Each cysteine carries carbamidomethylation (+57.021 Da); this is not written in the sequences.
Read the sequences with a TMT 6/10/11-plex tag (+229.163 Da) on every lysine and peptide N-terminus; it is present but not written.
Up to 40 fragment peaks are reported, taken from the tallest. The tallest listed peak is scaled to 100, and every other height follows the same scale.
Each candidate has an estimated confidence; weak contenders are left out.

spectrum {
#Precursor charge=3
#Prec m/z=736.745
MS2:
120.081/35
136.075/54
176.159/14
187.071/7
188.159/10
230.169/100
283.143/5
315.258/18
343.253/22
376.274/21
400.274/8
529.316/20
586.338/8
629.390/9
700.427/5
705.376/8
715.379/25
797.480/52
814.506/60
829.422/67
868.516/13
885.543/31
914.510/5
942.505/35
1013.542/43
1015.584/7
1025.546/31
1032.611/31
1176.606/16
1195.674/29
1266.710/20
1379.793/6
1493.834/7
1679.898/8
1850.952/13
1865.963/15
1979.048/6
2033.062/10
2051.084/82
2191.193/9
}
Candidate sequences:
  LGEGENLAYFAPANRK (0.99)
Modifications: only the fixed ones
Explained intensity: 81%
Fragment matches:
230.17  whole tag
829.42  b6
814.51  y5
136.08  Y immonium
797.48  y5-NH3
1013.54  b8
942.51  b7
120.08  F immonium
885.54  y6
1032.61  y7
1195.67  y8
715.38  b5
343.25  b1
376.27  y1
529.32  b3
1266.71  y9
315.26  a1
1176.61  b9
1865.96  y15
868.52  y6-NH3
629.39  y3-NH3
1679.90  y13
400.27  b2
586.34  b4
187.07  GE internal
1493.83  y11
1015.58  y7-NH3
1379.79  y10
914.51  a7
700.43  y4-NH3

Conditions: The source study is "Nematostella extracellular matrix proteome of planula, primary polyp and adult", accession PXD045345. The sample was prepared from Nematostella vectensis. Sample conditions: material: decellularized mesoglea (extracellular matrix). Protease: trypsin. What were the spectra measured on? Q Exactive.